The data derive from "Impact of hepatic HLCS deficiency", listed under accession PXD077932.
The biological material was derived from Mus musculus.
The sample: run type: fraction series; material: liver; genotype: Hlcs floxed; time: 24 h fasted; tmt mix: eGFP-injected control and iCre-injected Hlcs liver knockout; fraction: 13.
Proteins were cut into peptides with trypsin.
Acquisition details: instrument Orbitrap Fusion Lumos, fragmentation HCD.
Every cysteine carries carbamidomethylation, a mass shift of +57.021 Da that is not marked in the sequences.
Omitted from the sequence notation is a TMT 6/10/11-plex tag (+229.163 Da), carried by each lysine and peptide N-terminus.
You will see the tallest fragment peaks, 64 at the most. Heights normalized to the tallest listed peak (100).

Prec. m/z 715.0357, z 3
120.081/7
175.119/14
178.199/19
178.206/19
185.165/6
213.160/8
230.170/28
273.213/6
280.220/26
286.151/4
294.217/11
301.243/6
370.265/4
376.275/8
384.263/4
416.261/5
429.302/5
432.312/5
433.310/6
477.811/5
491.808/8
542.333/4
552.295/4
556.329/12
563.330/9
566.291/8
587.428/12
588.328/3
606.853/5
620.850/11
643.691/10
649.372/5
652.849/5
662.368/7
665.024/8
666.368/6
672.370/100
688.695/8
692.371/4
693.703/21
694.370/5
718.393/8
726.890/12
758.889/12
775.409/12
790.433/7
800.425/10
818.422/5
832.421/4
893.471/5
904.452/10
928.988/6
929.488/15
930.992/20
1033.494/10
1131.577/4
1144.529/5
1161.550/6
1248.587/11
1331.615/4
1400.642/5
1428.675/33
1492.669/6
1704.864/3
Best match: KPM[Oxidation]SQEEM[Oxidation]EFIQR (strong, 90%)
Chemical formula: C86[13C]8H153N21[15N]2O29S2
Monoisotopic mass: 2142.0855 Da
Precursor mass error: -0.1 ppm
Bond coverage: 7 of 12
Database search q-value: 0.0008
Precursor neutral mass: 2142.085 Da
Fragment annotation: 230.170 tag ion, 693.703 prec-CH4SO^3, 175.119 y1, 775.409 y6-CH4SO, 587.428 b1, 1248.587 y10-CH4SO, 294.217 b1^2, 1033.494 y8-CH4SO, 904.452 y7-CH4SO, 563.330 y4, 120.081 immonium F, 1161.550 y9-CH4SO, 1492.669 y12-CH4SO, 416.261 y3, 652.849 b7^2, 286.151 y2-NH3, 692.371 y5, 588.328 b6^2